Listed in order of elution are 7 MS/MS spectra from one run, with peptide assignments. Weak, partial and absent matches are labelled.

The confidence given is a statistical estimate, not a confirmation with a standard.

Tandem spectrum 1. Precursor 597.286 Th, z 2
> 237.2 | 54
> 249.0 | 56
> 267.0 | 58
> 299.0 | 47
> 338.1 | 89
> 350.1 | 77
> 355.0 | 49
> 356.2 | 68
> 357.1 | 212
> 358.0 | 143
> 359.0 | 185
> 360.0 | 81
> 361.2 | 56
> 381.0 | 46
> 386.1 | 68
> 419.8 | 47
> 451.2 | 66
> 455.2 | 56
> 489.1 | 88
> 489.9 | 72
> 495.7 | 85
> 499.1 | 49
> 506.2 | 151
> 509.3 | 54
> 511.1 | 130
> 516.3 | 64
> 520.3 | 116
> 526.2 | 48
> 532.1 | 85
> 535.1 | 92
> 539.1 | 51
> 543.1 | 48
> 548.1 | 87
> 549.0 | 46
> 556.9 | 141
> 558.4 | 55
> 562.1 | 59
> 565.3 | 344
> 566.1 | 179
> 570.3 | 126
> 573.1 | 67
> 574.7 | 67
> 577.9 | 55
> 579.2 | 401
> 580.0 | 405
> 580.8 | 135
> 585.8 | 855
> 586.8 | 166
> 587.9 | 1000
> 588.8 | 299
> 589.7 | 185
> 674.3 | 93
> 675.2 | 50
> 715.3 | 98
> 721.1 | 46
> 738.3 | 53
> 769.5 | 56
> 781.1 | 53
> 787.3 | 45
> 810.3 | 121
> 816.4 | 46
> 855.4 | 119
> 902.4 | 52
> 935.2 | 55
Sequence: unknown
Neutral mass: 1192.557 Da

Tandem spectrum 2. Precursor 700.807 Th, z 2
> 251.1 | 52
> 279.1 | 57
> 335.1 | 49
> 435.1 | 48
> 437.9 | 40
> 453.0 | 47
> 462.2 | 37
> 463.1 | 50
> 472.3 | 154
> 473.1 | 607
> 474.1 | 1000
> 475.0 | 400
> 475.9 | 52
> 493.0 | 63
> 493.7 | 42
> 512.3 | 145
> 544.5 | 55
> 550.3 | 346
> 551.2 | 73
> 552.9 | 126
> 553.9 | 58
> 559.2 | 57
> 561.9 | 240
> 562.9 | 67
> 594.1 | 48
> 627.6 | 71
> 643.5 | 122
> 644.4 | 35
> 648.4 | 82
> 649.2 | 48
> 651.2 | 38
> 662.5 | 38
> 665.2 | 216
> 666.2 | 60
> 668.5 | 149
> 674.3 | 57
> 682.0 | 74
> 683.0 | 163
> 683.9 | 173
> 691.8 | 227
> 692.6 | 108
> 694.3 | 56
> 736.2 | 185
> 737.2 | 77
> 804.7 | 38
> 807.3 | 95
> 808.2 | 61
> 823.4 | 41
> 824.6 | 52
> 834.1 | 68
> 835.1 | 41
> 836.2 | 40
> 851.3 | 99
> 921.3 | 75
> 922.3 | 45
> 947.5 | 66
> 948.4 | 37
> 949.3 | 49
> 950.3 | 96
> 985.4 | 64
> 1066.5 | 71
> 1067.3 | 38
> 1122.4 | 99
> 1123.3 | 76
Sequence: FETTGEGESC(cam)KR
Estimated probability: 35%
Next best: YNGKSLC(cam)DDSNK (confidence 30%)
Neutral mass: 1399.599 Da
Annotated peaks (best match):
> 251.1 | 52 "n/a"
> 279.1 | 57 "n/a"
> 335.1 | 49 "n/a"
> 435.1 | 48 "n/a"
> 437.9 | 40 "n/a"
> 453.0 | 47 "n/a"
> 462.2 | 37 "n/a"
> 463.1 | 50 "y3"
> 472.3 | 154 "n/a"
> 473.1 | 607 "n/a"
> 474.1 | 1000 "n/a"
> 475.0 | 400 "n/a"
> 475.9 | 52 "n/a"
> 493.0 | 63 "n/a"
> 493.7 | 42 "n/a"
> 512.3 | 145 "y9²⁺"
> 544.5 | 55 "n/a"
> 550.3 | 346 "y4"
> 551.2 | 73 "y4 13C"
> 552.9 | 126 "n/a"
> 553.9 | 58 "n/a"
> 559.2 | 57 "n/a"
> 561.9 | 240 "n/a"
> 562.9 | 67 "n/a"
> 594.1 | 48 "n/a"
> 627.6 | 71 "n/a"
> 643.5 | 122 "n/a"
> 644.4 | 35 "n/a"
> 648.4 | 82 "n/a"
> 649.2 | 48 "n/a"
> 651.2 | 38 "n/a"
> 662.5 | 38 "n/a"
> 665.2 | 216 "b6"
> 666.2 | 60 "b6 13C"
> 668.5 | 149 "n/a"
> 674.3 | 57 "n/a"
> 682.0 | 74 "n/a"
> 683.0 | 163 "n/a"
> 683.9 | 173 "n/a"
> 691.8 | 227 "p-H2O²⁺"
> 692.6 | 108 "p-NH3²⁺"
> 694.3 | 56 "n/a"
> 736.2 | 185 "y6"
> 737.2 | 77 "y6 13C"
> 804.7 | 38 "n/a"
> 807.3 | 95 "n/a"
> 808.2 | 61 "n/a"
> 823.4 | 41 "n/a"
> 824.6 | 52 "n/a"
> 834.1 | 68 "n/a"
> 835.1 | 41 "n/a"
> 836.2 | 40 "n/a"
> 851.3 | 99 "b8"
> 921.3 | 75 "n/a"
> 922.3 | 45 "n/a"
> 947.5 | 66 "n/a"
> 948.4 | 37 "n/a"
> 949.3 | 49 "n/a"
> 950.3 | 96 "n/a"
> 985.4 | 64 "n/a"
> 1066.5 | 71 "n/a"
> 1067.3 | 38 "n/a"
> 1122.4 | 99 "n/a"
> 1123.3 | 76 "n/a"

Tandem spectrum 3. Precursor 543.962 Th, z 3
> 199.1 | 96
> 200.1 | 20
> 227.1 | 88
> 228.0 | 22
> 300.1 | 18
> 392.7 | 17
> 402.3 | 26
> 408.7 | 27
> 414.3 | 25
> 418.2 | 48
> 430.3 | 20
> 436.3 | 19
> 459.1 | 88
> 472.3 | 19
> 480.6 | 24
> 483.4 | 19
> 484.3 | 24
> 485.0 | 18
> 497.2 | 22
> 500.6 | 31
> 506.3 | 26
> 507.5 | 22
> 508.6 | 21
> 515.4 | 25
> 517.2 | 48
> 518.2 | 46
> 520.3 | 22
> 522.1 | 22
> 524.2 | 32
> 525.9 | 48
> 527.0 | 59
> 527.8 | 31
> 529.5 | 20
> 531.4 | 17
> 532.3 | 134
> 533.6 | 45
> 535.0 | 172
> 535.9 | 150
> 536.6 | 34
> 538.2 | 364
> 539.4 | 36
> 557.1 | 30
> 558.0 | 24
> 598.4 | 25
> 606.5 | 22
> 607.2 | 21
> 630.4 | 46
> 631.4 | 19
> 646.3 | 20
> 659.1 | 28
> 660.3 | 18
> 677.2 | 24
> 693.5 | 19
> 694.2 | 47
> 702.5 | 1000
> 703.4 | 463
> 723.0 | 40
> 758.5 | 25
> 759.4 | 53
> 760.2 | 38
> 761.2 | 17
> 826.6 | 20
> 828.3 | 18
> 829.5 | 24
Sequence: LLSEKGELNEVAAEK
Estimated probability: 50%
Next best: none found
Neutral mass: 1628.864 Da
Annotated peaks:
> 199.1 | 96 "a2"
> 200.1 | 20 "n/a"
> 227.1 | 88 "b2"
> 228.0 | 22 "n/a"
> 300.1 | 18 "n/a"
> 392.7 | 17 "n/a"
> 402.3 | 26 "n/a"
> 408.7 | 27 "n/a"
> 414.3 | 25 "n/a"
> 418.2 | 48 "y4"
> 430.3 | 20 "n/a"
> 436.3 | 19 "n/a"
> 459.1 | 88 "n/a"
> 472.3 | 19 "n/a"
> 480.6 | 24 "n/a"
> 483.4 | 19 "n/a"
> 484.3 | 24 "n/a"
> 485.0 | 18 "n/a"
> 497.2 | 22 "n/a"
> 500.6 | 31 "n/a"
> 506.3 | 26 "n/a"
> 507.5 | 22 "n/a"
> 508.6 | 21 "n/a"
> 515.4 | 25 "n/a"
> 517.2 | 48 "y5"
> 518.2 | 46 "n/a"
> 520.3 | 22 "n/a"
> 522.1 | 22 "n/a"
> 524.2 | 32 "n/a"
> 525.9 | 48 "n/a"
> 527.0 | 59 "n/a"
> 527.8 | 31 "n/a"
> 529.5 | 20 "n/a"
> 531.4 | 17 "n/a"
> 532.3 | 134 "n/a"
> 533.6 | 45 "n/a"
> 535.0 | 172 "n/a"
> 535.9 | 150 "n/a"
> 536.6 | 34 "n/a"
> 538.2 | 364 "p-H2O³⁺"
> 539.4 | 36 "n/a"
> 557.1 | 30 "n/a"
> 558.0 | 24 "n/a"
> 598.4 | 25 "n/a"
> 606.5 | 22 "n/a"
> 607.2 | 21 "n/a"
> 630.4 | 46 "n/a"
> 631.4 | 19 "n/a"
> 646.3 | 20 "n/a"
> 659.1 | 28 "n/a"
> 660.3 | 18 "n/a"
> 677.2 | 24 "n/a"
> 693.5 | 19 "n/a"
> 694.2 | 47 "n/a"
> 702.5 | 1000 "y13²⁺"
> 703.4 | 463 "n/a"
> 723.0 | 40 "n/a"
> 758.5 | 25 "n/a"
> 759.4 | 53 "n/a"
> 760.2 | 38 "n/a"
> 761.2 | 17 "n/a"
> 826.6 | 20 "n/a"
> 828.3 | 18 "n/a"
> 829.5 | 24 "n/a"

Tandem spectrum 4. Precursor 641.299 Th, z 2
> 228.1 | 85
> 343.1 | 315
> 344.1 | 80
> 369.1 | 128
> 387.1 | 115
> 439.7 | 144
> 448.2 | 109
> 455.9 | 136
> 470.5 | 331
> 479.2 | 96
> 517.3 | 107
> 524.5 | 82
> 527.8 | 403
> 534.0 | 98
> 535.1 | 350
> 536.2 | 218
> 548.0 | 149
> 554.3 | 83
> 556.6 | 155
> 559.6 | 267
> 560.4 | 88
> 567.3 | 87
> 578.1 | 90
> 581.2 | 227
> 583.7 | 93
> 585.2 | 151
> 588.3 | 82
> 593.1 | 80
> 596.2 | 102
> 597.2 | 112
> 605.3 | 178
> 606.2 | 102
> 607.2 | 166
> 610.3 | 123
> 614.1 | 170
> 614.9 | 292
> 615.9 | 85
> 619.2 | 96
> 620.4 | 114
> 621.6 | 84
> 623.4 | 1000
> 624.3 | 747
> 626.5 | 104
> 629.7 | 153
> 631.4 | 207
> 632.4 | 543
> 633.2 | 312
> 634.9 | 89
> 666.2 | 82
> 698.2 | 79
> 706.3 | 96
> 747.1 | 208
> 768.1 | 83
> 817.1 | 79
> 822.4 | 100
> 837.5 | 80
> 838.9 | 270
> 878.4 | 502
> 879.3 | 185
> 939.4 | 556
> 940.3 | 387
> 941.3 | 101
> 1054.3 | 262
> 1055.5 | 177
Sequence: LNDPSGYSSWR
Estimated probability: 60%
Next best: none found
Neutral mass: 1280.583 Da
Annotated peaks:
> 228.1 | 85 "b2"
> 343.1 | 315 "b3"
> 344.1 | 80 "n/a"
> 369.1 | 128 "n/a"
> 387.1 | 115 "n/a"
> 439.7 | 144 "n/a"
> 448.2 | 109 "y3"
> 455.9 | 136 "n/a"
> 470.5 | 331 "y8²⁺"
> 479.2 | 96 "n/a"
> 517.3 | 107 "n/a"
> 524.5 | 82 "n/a"
> 527.8 | 403 "y9²⁺"
> 534.0 | 98 "n/a"
> 535.1 | 350 "y4"
> 536.2 | 218 "n/a"
> 548.0 | 149 "n/a"
> 554.3 | 83 "n/a"
> 556.6 | 155 "n/a"
> 559.6 | 267 "n/a"
> 560.4 | 88 "n/a"
> 567.3 | 87 "n/a"
> 578.1 | 90 "n/a"
> 581.2 | 227 "n/a"
> 583.7 | 93 "n/a"
> 585.2 | 151 "n/a"
> 588.3 | 82 "n/a"
> 593.1 | 80 "n/a"
> 596.2 | 102 "n/a"
> 597.2 | 112 "n/a"
> 605.3 | 178 "n/a"
> 606.2 | 102 "n/a"
> 607.2 | 166 "n/a"
> 610.3 | 123 "n/a"
> 614.1 | 170 "n/a"
> 614.9 | 292 "n/a"
> 615.9 | 85 "n/a"
> 619.2 | 96 "n/a"
> 620.4 | 114 "n/a"
> 621.6 | 84 "n/a"
> 623.4 | 1000 "n/a"
> 624.3 | 747 "n/a"
> 626.5 | 104 "n/a"
> 629.7 | 153 "n/a"
> 631.4 | 207 "n/a"
> 632.4 | 543 "p-H2O²⁺"
> 633.2 | 312 "n/a"
> 634.9 | 89 "n/a"
> 666.2 | 82 "n/a"
> 698.2 | 79 "y5"
> 706.3 | 96 "n/a"
> 747.1 | 208 "b7"
> 768.1 | 83 "n/a"
> 817.1 | 79 "b8-NH3"
> 822.4 | 100 "n/a"
> 837.5 | 80 "n/a"
> 838.9 | 270 "n/a"
> 878.4 | 502 "n/a"
> 879.3 | 185 "n/a"
> 939.4 | 556 "y8"
> 940.3 | 387 "y8 13C"
> 941.3 | 101 "n/a"
> 1054.3 | 262 "y9"
> 1055.5 | 177 "y9 13C"

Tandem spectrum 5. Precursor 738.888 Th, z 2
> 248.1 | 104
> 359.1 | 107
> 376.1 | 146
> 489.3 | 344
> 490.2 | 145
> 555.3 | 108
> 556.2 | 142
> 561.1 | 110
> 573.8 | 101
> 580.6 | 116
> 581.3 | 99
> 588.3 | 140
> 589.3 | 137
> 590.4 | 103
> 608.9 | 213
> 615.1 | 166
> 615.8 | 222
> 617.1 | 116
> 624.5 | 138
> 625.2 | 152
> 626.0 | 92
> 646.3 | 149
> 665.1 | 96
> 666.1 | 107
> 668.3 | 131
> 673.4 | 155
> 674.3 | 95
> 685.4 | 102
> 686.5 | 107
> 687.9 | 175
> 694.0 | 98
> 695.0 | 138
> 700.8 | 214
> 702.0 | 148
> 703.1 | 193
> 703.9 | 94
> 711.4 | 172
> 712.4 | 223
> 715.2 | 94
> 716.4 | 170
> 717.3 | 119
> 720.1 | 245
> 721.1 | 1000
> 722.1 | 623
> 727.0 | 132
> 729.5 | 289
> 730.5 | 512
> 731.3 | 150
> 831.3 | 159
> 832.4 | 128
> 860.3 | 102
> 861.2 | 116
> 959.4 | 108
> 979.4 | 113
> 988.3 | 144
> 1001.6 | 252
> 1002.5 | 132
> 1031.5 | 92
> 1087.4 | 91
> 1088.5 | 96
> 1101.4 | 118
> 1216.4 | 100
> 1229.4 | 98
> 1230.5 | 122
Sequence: FLEQQNQVLETK
Estimated probability: 98%
Next best: none found
Bond coverage: 5 of 11
Neutral mass: 1475.761 Da
Annotated peaks:
> 248.1 | 104 "y2"
> 359.1 | 107 "y3-H2O or y6²⁺"
> 376.1 | 146 "n/a"
> 489.3 | 344 "n/a"
> 490.2 | 145 "n/a"
> 555.3 | 108 "n/a"
> 556.2 | 142 "n/a"
> 561.1 | 110 "n/a"
> 573.8 | 101 "n/a"
> 580.6 | 116 "n/a"
> 581.3 | 99 "n/a"
> 588.3 | 140 "n/a"
> 589.3 | 137 "n/a"
> 590.4 | 103 "n/a"
> 608.9 | 213 "y10²⁺"
> 615.1 | 166 "n/a"
> 615.8 | 222 "n/a"
> 617.1 | 116 "n/a"
> 624.5 | 138 "n/a"
> 625.2 | 152 "n/a"
> 626.0 | 92 "n/a"
> 646.3 | 149 "b5"
> 665.1 | 96 "n/a"
> 666.1 | 107 "n/a"
> 668.3 | 131 "n/a"
> 673.4 | 155 "n/a"
> 674.3 | 95 "n/a"
> 685.4 | 102 "n/a"
> 686.5 | 107 "n/a"
> 687.9 | 175 "n/a"
> 694.0 | 98 "n/a"
> 695.0 | 138 "n/a"
> 700.8 | 214 "n/a"
> 702.0 | 148 "n/a"
> 703.1 | 193 "n/a"
> 703.9 | 94 "n/a"
> 711.4 | 172 "n/a"
> 712.4 | 223 "n/a"
> 715.2 | 94 "n/a"
> 716.4 | 170 "n/a"
> 717.3 | 119 "n/a"
> 720.1 | 245 "n/a"
> 721.1 | 1000 "n/a"
> 722.1 | 623 "n/a"
> 727.0 | 132 "n/a"
> 729.5 | 289 "n/a"
> 730.5 | 512 "n/a"
> 731.3 | 150 "n/a"
> 831.3 | 159 "y7"
> 832.4 | 128 "n/a"
> 860.3 | 102 "n/a"
> 861.2 | 116 "n/a"
> 959.4 | 108 "y8"
> 979.4 | 113 "n/a"
> 988.3 | 144 "n/a"
> 1001.6 | 252 "n/a"
> 1002.5 | 132 "n/a"
> 1031.5 | 92 "n/a"
> 1087.4 | 91 "y9"
> 1088.5 | 96 "n/a"
> 1101.4 | 118 "n/a"
> 1216.4 | 100 "y10"
> 1229.4 | 98 "b10"
> 1230.5 | 122 "n/a"

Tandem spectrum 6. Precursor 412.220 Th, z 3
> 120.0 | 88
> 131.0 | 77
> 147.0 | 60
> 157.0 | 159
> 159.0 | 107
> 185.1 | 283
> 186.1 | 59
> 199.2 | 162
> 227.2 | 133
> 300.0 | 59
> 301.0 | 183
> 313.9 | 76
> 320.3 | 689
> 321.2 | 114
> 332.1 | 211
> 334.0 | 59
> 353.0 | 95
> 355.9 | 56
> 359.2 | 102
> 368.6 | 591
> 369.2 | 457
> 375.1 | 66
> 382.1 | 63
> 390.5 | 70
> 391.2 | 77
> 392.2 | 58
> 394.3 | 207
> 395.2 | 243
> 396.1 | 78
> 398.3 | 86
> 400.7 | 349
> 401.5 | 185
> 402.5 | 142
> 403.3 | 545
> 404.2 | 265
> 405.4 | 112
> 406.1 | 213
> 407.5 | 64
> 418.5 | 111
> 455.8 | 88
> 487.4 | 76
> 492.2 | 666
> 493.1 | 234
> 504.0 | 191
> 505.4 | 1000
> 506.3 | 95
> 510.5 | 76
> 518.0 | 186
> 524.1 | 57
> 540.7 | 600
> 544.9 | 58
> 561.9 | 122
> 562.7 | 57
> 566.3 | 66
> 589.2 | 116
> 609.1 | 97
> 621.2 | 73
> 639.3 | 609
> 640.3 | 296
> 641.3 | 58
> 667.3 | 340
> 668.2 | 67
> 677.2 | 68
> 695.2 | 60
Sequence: no confident match
Neutral mass: 1233.638 Da

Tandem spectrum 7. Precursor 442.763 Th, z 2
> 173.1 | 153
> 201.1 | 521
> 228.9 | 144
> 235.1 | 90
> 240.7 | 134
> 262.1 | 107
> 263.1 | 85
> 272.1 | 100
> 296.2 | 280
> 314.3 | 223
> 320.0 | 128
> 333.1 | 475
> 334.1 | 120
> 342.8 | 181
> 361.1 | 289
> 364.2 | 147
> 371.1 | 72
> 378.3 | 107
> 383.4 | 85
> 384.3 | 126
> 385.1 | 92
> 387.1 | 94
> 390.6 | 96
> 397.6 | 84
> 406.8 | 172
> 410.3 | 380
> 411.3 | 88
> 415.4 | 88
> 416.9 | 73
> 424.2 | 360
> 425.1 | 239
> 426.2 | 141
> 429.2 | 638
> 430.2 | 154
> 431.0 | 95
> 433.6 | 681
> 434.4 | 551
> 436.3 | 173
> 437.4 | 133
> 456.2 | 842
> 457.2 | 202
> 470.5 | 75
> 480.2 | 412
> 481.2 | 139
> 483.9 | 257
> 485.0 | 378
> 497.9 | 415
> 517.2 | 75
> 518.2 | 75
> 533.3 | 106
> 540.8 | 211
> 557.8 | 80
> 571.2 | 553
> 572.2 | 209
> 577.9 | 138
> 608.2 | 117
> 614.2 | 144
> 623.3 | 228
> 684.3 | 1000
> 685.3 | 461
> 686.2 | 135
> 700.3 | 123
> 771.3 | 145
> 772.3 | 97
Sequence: LSEGIPIR
Estimated probability: 15%
Next best: LSEGLLPR (confidence 10%); ISAEVLPR (confidence 5%); LSAEVLPR (confidence 5%)
Neutral mass: 883.511 Da
Annotated peaks (best match):
> 173.1 | 153 "a2"
> 201.1 | 521 "b2"
> 228.9 | 144 "n/a"
> 235.1 | 90 "n/a"
> 240.7 | 134 "n/a"
> 262.1 | 107 "n/a"
> 263.1 | 85 "n/a"
> 272.1 | 100 "n/a"
> 296.2 | 280 "n/a"
> 314.3 | 223 "n/a"
> 320.0 | 128 "n/a"
> 333.1 | 475 "n/a"
> 334.1 | 120 "n/a"
> 342.8 | 181 "y6²⁺"
> 361.1 | 289 "n/a"
> 364.2 | 147 "n/a"
> 371.1 | 72 "n/a"
> 378.3 | 107 "n/a"
> 383.4 | 85 "n/a"
> 384.3 | 126 "n/a"
> 385.1 | 92 "n/a"
> 387.1 | 94 "b4"
> 390.6 | 96 "n/a"
> 397.6 | 84 "n/a"
> 406.8 | 172 "n/a"
> 410.3 | 380 "n/a"
> 411.3 | 88 "n/a"
> 415.4 | 88 "n/a"
> 416.9 | 73 "n/a"
> 424.2 | 360 "n/a"
> 425.1 | 239 "n/a"
> 426.2 | 141 "n/a"
> 429.2 | 638 "n/a"
> 430.2 | 154 "n/a"
> 431.0 | 95 "n/a"
> 433.6 | 681 "p-H2O²⁺"
> 434.4 | 551 "n/a"
> 436.3 | 173 "n/a"
> 437.4 | 133 "n/a"
> 456.2 | 842 "n/a"
> 457.2 | 202 "n/a"
> 470.5 | 75 "n/a"
> 480.2 | 412 "n/a"
> 481.2 | 139 "n/a"
> 483.9 | 257 "n/a"
> 485.0 | 378 "n/a"
> 497.9 | 415 "n/a"
> 517.2 | 75 "n/a"
> 518.2 | 75 "n/a"
> 533.3 | 106 "n/a"
> 540.8 | 211 "n/a"
> 557.8 | 80 "n/a"
> 571.2 | 553 "n/a"
> 572.2 | 209 "n/a"
> 577.9 | 138 "n/a"
> 608.2 | 117 "n/a"
> 614.2 | 144 "n/a"
> 623.3 | 228 "n/a"
> 684.3 | 1000 "y6"
> 685.3 | 461 "y6 13C"
> 686.2 | 135 "n/a"
> 700.3 | 123 "n/a"
> 771.3 | 145 "y7"
> 772.3 | 97 "n/a"

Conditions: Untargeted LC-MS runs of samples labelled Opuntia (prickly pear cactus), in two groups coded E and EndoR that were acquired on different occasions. Protein cleavage by trypsin. Peptides were fragmented with CID. Fragment masses are of low resolution, good to about 0.5 m/z.